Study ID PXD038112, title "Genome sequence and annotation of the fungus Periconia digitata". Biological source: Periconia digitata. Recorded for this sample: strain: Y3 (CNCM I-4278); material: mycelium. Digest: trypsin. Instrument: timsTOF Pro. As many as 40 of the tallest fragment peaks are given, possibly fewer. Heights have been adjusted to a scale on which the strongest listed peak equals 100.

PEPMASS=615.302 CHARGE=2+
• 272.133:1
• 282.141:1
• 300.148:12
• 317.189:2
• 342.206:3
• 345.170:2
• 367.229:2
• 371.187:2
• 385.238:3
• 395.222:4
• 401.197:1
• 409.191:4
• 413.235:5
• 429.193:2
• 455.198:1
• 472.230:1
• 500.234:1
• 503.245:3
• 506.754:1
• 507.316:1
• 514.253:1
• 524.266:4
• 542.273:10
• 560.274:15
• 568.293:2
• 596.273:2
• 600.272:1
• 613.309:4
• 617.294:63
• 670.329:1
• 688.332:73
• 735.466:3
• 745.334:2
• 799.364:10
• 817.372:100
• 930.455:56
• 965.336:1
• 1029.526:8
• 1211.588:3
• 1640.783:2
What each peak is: 317.189 [y3], 503.245 [y5], 560.274 [y6], 617.294 [y7], 688.332 [y8], 817.372 [y9], 409.191 [y9^2], 930.455 [y10], 1029.526 [y11], 413.235 [b4], 542.273 [b5], 613.309 [b6], 670.329 [b7], 272.133 [y6-17^2], 600.272 [y7-17], 300.148 [y7-18^2], 799.364 [y9-18], 506.754 [y11-17^2], 282.141 [b3-18], 395.222 [b4-18], 524.266 [b5-18], 385.238 [a4], 371.187 [IEAG internal]
Candidate: EAVIEAGGGEAAR (confidence 99%)
Elemental formula: C50H84N16O20
Theoretical neutral mass: 1228.6048 Da
Matched intensity: 93%
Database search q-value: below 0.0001
Source protein: Maintenance of telomere capping protein 1 (PDIGIT_LOCUS10976, A0A9W4UKW3)
Position in protein: 484-496